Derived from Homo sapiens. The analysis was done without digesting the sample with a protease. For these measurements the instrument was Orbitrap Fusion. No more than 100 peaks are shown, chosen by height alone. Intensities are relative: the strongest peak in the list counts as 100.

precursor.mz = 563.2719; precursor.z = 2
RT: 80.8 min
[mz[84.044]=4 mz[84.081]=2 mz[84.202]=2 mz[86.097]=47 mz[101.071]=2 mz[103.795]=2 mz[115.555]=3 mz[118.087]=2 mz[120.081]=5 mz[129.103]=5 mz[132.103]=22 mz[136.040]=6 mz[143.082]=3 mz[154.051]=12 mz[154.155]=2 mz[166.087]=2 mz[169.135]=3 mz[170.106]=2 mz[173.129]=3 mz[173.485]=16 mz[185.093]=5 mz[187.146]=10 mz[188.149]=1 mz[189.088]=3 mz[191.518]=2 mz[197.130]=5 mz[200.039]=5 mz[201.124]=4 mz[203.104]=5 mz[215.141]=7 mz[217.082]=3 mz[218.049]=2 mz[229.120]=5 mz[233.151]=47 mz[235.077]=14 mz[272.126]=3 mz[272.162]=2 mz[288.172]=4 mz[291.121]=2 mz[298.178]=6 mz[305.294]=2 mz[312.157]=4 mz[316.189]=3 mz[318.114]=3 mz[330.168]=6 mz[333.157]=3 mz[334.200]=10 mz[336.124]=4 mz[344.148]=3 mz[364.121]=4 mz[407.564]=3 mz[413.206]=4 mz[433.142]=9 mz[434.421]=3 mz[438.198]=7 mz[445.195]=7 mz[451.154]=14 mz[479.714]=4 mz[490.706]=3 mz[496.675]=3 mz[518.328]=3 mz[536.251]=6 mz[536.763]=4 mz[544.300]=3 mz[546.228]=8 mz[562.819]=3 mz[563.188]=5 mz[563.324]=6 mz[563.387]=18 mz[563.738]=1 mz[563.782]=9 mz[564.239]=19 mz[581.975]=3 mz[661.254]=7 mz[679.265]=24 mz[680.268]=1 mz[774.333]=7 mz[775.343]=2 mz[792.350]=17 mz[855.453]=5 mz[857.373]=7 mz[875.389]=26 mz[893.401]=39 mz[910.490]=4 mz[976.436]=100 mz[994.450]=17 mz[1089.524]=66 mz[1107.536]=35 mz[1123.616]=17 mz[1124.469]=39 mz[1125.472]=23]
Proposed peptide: SM(ox)TDIDLTTL
ID confidence: 0.99
Runners-up: none
Modifications: oxidation on M2 | Formula: C46H80N10O20S | Calculated mass: 1124.5271 Da | Precursor mass error: +1.9 ppm | Intensity explained: 54% | Bonds covered: 7 of 9 | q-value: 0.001 | Species: Homo sapiens | Precursor neutral mass: 1124.529 Da | Order not shown by the fragments: S1-M2, I5-D6
Annotated peaks: imm L/I = 86.097, y1 = 132.103, internal TT-H2O = 185.093, internal TD-CO = 189.088, internal DI-CO = 201.124, internal TT = 203.104, y2-H2O = 215.141, internal TD = 217.082, internal DI = 229.120, y2 = 233.151, b2 = 235.077, b3-CH4SO = 272.126, internal TDI-H2O = 312.157, y3-H2O = 316.189, b3-H2O = 318.114, internal TDI = 330.168, y3 = 334.200, b3 = 336.124, internal DID = 344.148, internal M(ox)TD = 364.121, b4-H2O = 433.142, internal TDID = 445.195, b4 = 451.154, y5-H2O = 544.300, b5-H2O = 546.228, b6-H2O = 661.254, b6 = 679.265, b6 13C = 680.268, b7-H2O = 774.333, b7-H2O 13C = 775.343, b7 = 792.350, b8-H2O = 875.389, b8 = 893.401, b9-H2O = 976.436, b9 = 994.450